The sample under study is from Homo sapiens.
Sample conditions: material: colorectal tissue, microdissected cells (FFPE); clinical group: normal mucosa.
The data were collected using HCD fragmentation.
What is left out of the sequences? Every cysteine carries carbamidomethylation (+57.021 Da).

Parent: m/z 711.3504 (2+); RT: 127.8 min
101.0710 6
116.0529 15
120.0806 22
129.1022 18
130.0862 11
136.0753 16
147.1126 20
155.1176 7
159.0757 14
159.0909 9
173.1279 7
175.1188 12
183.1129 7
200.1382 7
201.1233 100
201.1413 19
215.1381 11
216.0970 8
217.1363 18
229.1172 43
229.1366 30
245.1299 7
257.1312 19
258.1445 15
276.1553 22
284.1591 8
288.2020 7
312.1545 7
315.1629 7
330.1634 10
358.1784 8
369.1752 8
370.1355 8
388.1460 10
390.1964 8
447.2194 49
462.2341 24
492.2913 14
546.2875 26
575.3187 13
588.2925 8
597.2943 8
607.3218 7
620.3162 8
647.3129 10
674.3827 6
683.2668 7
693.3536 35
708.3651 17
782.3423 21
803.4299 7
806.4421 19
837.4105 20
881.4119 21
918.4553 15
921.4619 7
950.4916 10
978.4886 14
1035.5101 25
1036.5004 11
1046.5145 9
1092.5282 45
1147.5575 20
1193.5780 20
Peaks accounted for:
* 147.1126 = y1
* 276.1553 = y2
* 390.1964 = y3
* 447.2194 = y4
* 546.2875 = y5
* 693.3536 = y6
* 806.4421 = y7
* 921.4619 = y8
* 978.4886 = y9
* 1035.5101 = y10
* 1092.5282 = y11
* 1193.5780 = y12
* 597.2943 = y12 2+
* 229.1172 = b2
* 330.1634 = b3
* 129.1022 = y1-H2O
* 130.0862 = y1-NH3
* 258.1445 = y2-H2O
* 588.2925 = y12-H2O 2+
* 312.1545 = b3-H2O
* 369.1752 = b4-H2O
* 201.1233 = a2
* 159.0757 = int. TG
* 215.1381 = int. LT
* 216.0970 = int. TGG
* 120.0806 = imm F
Proposed peptide: DLTGGGDLFVGNEK (0.99)
Modifications: none; Elemental formula: C61H96N16O23; Theoretical neutral mass: 1420.6834 Da; Matched intensity: 55%; Backbone bonds with an ion: 12 of 13; Source protein: Keratin, type I cytoskeletal 20 (KRT20, P35900); Protein positions: 58-71; Organism: Homo sapiens; Measured neutral mass: 1420.686 Da